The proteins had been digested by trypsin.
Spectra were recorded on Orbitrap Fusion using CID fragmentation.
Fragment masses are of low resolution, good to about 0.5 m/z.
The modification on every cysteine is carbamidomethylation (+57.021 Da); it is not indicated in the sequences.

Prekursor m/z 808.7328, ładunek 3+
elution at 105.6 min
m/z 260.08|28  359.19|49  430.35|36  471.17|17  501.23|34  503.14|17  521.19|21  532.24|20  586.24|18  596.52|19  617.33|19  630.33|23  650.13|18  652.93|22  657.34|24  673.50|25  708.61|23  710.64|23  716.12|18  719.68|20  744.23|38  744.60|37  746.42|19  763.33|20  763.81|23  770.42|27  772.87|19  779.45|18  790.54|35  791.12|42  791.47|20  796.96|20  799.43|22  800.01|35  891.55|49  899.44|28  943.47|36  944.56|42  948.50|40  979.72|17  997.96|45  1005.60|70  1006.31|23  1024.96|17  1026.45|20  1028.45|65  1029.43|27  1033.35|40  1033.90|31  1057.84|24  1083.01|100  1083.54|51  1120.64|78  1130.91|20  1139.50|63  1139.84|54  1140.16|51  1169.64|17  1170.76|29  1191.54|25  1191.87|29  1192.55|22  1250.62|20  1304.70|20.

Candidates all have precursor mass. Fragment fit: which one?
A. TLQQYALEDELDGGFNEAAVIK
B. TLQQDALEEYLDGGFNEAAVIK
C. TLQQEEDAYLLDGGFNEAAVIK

B.

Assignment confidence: 99%
Identified fragments: y2 at 260.08, y3 at 359.19, y4 at 430.35, b4 at 471.17, y5 at 501.23, b5 at 586.24, y12++ at 617.33, y6 at 630.33, b11++ at 652.93, b6 at 657.34, b12++ at 710.64, y7 at 744.23, y14++ at 763.81, b7 at 770.42, y8 at 891.55, b8 at 899.44, y9 at 948.50, b18++ at 997.96, y10 at 1005.60, b9 at 1028.45, b9 M+1 at 1029.43, b19++ at 1033.35, b20++ at 1083.01, y11 at 1120.64, b21++ at 1139.50, b10 at 1191.54, b11 at 1304.70